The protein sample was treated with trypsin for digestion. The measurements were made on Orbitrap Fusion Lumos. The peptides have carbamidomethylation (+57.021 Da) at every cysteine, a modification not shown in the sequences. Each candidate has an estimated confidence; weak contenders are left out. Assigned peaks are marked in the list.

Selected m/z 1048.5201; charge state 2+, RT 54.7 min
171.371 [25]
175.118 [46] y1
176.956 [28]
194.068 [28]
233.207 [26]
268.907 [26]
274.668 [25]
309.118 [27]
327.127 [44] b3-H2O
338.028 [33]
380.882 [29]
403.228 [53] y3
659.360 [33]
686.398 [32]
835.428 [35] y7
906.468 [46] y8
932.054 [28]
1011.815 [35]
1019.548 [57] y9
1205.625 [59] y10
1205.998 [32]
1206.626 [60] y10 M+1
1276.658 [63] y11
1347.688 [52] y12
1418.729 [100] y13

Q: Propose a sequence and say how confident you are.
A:
1. ENTFSVAAAWLAFGLDIDR (very high, 99%)